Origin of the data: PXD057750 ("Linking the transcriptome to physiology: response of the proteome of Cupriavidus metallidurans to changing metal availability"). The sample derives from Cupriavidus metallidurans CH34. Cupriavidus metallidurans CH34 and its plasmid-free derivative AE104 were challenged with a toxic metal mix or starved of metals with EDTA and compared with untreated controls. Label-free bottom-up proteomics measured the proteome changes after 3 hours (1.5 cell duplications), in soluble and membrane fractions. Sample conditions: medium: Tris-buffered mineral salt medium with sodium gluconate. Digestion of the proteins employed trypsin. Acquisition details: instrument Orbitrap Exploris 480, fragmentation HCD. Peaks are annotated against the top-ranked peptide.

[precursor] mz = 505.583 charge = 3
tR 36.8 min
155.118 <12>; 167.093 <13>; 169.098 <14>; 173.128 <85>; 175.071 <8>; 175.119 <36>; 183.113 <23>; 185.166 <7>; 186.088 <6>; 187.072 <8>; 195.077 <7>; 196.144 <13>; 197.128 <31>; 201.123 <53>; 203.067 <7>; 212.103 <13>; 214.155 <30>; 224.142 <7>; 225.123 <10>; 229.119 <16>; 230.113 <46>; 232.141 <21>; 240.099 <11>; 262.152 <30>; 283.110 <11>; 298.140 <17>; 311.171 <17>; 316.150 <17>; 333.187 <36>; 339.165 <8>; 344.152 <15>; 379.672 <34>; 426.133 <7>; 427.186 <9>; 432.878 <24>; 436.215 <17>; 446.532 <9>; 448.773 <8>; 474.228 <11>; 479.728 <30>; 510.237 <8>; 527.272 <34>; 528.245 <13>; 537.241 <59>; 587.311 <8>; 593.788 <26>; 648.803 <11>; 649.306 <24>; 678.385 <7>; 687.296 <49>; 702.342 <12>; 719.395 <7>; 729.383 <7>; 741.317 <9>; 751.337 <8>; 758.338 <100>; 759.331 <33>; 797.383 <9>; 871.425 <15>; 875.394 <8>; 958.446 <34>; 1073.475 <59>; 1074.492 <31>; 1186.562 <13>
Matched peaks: 175.119 y1 | 232.141 y2 | 333.187 y3 | 527.272 y4 | 687.296 y5 | 344.152 y5^2+ | 758.338 y6 | 379.672 y6^2+ | 871.425 y7 | 436.215 y7^2+ | 958.446 y8 | 479.728 y8^2+ | 1073.475 y9 | 537.241 y9^2+ | 1186.562 y10 | 593.788 y10^2+ | 201.123 b2 | 510.237 y4-17 | 741.317 y6-17 | 528.245 y9-18^2+ | 648.803 y11-18^2+ | 649.306 y11-17^2+ | 183.113 b2-18 | 311.171 b3-18 | 173.128 a2 | 175.071 internal-DS-28 | 203.067 internal-DS | 212.103 internal-TQ-18 | 229.119 internal-ID | 230.113 internal-TQ | 298.140 internal-IDS-18 | 316.150 internal-IDS
Peptide call: VTQIDSIAC[Carbamidomethyl]H[Carbamidomethyl]TGR - strong
Elemental formula: C61H103N21O22S; Monoisotopic mass: 1513.7307 Da; Share of listed intensity explained: 69%; From protein: Phosphoribosyl-AMP cyclohydrolase (hisI, Q1LIB3); Taxon: Cupriavidus metallidurans; Measured neutral mass: 1513.727 Da; Order not fixed by the main ion series: V1-T2